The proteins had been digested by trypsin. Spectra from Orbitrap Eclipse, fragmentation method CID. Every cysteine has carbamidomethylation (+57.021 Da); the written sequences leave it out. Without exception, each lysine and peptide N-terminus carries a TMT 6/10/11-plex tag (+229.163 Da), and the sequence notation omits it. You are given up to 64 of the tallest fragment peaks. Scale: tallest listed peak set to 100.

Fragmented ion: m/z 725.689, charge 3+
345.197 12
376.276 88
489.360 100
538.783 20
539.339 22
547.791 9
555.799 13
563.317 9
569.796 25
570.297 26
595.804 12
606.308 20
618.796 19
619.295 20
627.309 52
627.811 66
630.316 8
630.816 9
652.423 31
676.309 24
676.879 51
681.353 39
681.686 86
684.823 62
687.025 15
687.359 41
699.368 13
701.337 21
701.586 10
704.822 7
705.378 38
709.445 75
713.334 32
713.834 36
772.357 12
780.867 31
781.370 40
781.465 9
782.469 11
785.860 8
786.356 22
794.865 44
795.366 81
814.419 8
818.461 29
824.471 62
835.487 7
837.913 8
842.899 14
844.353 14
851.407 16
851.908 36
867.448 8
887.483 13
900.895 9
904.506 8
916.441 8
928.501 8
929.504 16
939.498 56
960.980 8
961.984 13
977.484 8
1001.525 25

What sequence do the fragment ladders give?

Given a precursor m/z of 725.689 and a charge of 3+, the neutral mass equals 2174.045 Da.

From a start of water plus a proton (19.018), the y ions read from the C-terminal end:
y1 376.276: +357.258 = K(+229.16)
y2 489.360: +113.084 = L/I
y3 652.423: +163.063 = Y
y4 709.445: +57.022 = G
y5 824.471: +115.026 = D
y6 939.498: +115.027 = D
Subtract the last y ion from the whole peptide (MH+): 1235.55 = a gap of unknown composition

b ladder, starting at 1.007 for a proton, read from the N-terminus:
b1 345.197: +344.190 = D with the terminal +229.16
b3 606.308: +261.111 = maybe F + N; order not shown
b4 705.378: +99.070 = V
b5 818.461: +113.083 = L/I

b 818.461 plus y 939.498 differs from the neutral mass plus two protons by 418.10 = a gap of unknown composition

The steps fix D[261.111]VL[418.10]DDGYLK, where a mass stands for residues that they leave open. Mass does not tell L from I, so L stands for either.

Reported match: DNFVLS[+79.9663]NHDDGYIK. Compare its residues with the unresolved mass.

Gap 261.111 -> NF (261.111)
Gap 418.10 -> S[+79.9663]NH (418.100)
The peptide's calculated mass is 2174.045 Da.

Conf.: almost certain
Marked peaks: b1 (345.20), y1 (376.28), y2 (489.36), y7 2+ (538.78), b8-H3PO4 2+ (569.80), b8-H3PO4 2+ iso1 (570.30), y8 2+ (595.80), b3 (606.31), b9-H3PO4 2+ (627.31), b9-H3PO4 2+ iso1 (627.81), y9-H3PO4 2+ (630.32), y9-H3PO4 2+ iso1 (630.82), y3 (652.42), b10-H3PO4 2+ (684.82), b4 (705.38), y4 (709.45), b11-H3PO4 2+ (713.33), b11-H3PO4 2+ iso1 (713.83), b12-H3PO4 2+ (794.87), b12-H3PO4 2+ iso1 (795.37), b5 (818.46), y5 (824.47), b13-H3PO4 2+ (851.41), b6-H3PO4 (887.48), y6 (939.50), b7-H3PO4 (1001.53)